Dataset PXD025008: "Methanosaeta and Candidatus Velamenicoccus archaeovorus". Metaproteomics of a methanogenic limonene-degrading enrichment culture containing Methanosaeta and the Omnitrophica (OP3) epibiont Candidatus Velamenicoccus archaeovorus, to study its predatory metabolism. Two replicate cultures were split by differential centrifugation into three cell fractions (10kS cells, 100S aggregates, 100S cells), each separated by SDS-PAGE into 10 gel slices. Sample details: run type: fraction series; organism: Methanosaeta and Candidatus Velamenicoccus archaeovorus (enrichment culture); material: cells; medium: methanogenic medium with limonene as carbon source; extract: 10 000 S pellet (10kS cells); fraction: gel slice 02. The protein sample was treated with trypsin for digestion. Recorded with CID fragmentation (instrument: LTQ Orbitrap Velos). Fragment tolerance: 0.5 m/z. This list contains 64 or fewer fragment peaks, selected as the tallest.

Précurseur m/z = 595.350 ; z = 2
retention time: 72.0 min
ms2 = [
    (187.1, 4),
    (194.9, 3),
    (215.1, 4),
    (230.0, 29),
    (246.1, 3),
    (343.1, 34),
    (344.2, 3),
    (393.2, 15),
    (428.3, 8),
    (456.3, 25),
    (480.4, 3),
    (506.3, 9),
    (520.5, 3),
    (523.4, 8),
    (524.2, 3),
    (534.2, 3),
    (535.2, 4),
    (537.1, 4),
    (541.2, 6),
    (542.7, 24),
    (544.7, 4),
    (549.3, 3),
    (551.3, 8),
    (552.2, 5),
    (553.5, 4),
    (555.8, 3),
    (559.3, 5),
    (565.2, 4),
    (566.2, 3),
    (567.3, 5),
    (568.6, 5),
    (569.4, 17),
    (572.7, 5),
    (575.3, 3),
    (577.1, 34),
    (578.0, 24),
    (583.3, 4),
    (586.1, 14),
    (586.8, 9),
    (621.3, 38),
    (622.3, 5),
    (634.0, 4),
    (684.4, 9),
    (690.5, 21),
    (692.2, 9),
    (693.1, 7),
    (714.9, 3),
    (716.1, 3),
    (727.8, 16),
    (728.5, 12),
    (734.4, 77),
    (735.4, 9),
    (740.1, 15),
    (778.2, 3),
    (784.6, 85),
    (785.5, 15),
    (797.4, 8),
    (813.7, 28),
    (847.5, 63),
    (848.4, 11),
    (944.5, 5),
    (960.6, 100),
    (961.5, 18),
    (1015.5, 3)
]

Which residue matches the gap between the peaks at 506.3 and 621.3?
The match is aspartate (D): gap 115.0, residue mass 115.0.

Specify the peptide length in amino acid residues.
Number of residues: 10.

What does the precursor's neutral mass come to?
Mass (neutral) 1188.685 Da, computed as (m/z − 1.00728) × 2.

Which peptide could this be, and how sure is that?
TQLILDIFAR [99%]

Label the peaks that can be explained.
{"b2": 230.0, "y2": 246.1, "b3": 343.1, "y3": 393.2, "a4": 428.3, "b4": 456.3, "y4": 506.3, "b5-H2O": 551.3, "b5": 569.4, "y5": 621.3, "y5 isotope": 622.3, "b6": 684.4, "y6": 734.4, "y6 isotope": 735.4, "b7": 797.4, "y7": 847.5, "y7 isotope": 848.4, "b8": 944.5, "y8": 960.6, "y8 isotope": 961.5, "b9": 1015.5}

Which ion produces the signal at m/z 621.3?
The m/z 621.3 peak is y5, meaning the last 5 residues (DIFAR), charge 1+.